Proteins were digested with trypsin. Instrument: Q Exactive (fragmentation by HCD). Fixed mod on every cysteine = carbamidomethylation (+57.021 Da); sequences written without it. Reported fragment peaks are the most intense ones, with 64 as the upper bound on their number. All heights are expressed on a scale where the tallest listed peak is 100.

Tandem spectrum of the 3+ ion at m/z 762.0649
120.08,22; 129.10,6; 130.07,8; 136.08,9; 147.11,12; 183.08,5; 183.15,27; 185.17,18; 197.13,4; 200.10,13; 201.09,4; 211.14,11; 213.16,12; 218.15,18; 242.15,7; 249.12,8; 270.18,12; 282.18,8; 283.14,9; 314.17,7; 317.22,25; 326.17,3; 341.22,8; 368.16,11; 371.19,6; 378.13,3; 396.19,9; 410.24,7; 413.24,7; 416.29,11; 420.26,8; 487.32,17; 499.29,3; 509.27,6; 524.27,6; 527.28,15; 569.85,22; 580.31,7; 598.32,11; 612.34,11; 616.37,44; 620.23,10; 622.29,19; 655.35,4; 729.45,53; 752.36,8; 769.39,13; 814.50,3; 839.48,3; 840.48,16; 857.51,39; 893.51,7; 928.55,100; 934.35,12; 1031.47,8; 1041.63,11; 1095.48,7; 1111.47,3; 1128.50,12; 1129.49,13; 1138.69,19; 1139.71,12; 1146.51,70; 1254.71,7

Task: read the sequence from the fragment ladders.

The neutral mass of the precursor (m/z 762.0649, 3+) is 2283.173 Da.

Reading from the C-terminal end, the y series starts at water plus a proton (19.018):
y1 147.11: +128.09 = K
y2 218.15: +71.04 = A
y3 317.22: +99.07 = V
y4 416.29: +99.07 = V
y5 487.32: +71.03 = A
y6 616.37: +129.05 = E
y7 729.45: +113.08 = L/I
y8 857.51: +128.06 = Q
y9 928.55: +71.04 = A
y10 1041.63: +113.08 = L/I
y11 1138.69: +97.06 = P
MH+ exceeds the last y ion by 1145.49, corresponding to an unresolved gap

Series: b; read from: N-terminus; start: a proton (1.007):
b2 213.16: +212.15 = tentatively L/I + V, order unknown
b3 270.18: +57.02 = G
b4 341.22: +71.04 = A
b 527.28: +186.06 = tentatively W, or A + D, or E + G, order unknown
b 598.32: +71.04 = A
b 655.35: +57.03 = G
b 769.39: +114.04 = N
b 1031.47: +262.08 = tentatively D + F, or D + M(+15.99), or M + M, order unknown
b 1146.51: +115.04 = D

The steps fix [212.15 Da]GA[186.06 Da]AGN[262.08 Da]DPLAQLEAVVAK, where a mass stands for residues that they leave open. Leu and Ile weigh the same, so both are written L.

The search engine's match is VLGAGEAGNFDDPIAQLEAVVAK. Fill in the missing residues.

212.15 = VL (calculated 212.152)
186.06 = GE (calculated 186.064)
262.08 = FD (calculated 262.095)
Total: 2283.175 Da calculated, 2283.173 Da from the precursor.

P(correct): 99%
Fragment matches: [(120.08, "imm. F"), (129.10, "y1-H2O"), (147.11, "y1"), (183.08, "int(EA-H2O)"), (183.15, "int(PI-CO)"), (185.17, "a2"), (200.10, "int(AQ)"), (201.09, "int(EA)"), (211.14, "int(PI)"), (213.16, "b2"), (218.15, "y2"), (242.15, "int(QL)"), (270.18, "b3"), (282.18, "int(PIA)"), (314.17, "int(LEA)"), (317.22, "y3"), (326.17, "int(DPI)"), (341.22, "b4"), (371.19, "int(QLE)"), (378.13, "int(FDD)"), (410.24, "int(PIAQ)"), (413.24, "int(LEAV)"), (416.29, "y4"), (420.26, "y8-H2O 2+"), (487.32, "y5"), (499.29, "a6"), (509.27, "b6-H2O"), (527.28, "b6"), (569.85, "y11 2+"), (580.31, "b7-H2O"), (598.32, "b7"), (616.37, "y6"), (655.35, "b8"), (729.45, "y7"), (752.36, "b9-NH3"), (769.39, "b9"), (840.48, "y8-NH3"), (857.51, "y8"), (928.55, "y9"), (1031.47, "b11"), (1041.63, "y10"), (1128.50, "b12-H2O"), (1129.49, "b12-NH3"), (1138.69, "y11"), (1146.51, "b12")]